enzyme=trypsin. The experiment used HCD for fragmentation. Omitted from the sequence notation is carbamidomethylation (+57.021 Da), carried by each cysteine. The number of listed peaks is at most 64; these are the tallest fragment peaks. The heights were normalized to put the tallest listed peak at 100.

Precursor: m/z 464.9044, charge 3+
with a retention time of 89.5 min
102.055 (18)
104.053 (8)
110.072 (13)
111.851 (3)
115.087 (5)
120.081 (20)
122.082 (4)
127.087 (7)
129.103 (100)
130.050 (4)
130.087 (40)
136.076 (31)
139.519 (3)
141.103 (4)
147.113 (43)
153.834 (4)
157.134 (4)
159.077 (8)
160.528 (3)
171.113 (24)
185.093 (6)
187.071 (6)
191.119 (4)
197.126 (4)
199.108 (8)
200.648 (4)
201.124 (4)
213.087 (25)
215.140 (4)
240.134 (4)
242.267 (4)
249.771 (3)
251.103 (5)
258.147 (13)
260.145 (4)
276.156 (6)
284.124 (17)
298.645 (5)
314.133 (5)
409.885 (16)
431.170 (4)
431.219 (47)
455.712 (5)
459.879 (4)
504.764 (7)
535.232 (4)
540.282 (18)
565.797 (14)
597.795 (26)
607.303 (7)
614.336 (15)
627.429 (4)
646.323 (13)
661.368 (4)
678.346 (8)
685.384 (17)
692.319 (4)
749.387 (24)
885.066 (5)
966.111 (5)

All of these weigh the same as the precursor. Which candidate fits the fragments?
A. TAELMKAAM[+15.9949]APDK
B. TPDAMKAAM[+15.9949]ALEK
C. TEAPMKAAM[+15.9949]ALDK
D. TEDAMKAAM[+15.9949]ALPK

Select B (TPDAMKAAM[+15.9949]ALEK).

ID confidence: very high
Labelled peaks:
102.06 immonium E
104.05 immonium M
129.10 y1-H2O
130.09 y1-NH3
147.11 y1
171.11 a2
199.11 b2
258.15 y2-H2O
276.16 y2
284.12 PDA internal
314.13 b3
431.22 y12(3+)
504.76 y9(2+)
540.28 y10(2+)
565.80 y11-CH4SO(2+)
597.80 y11(2+)
607.30 y5
646.32 y12(2+)
678.35 y6
685.38 y7-CH4SO
749.39 y7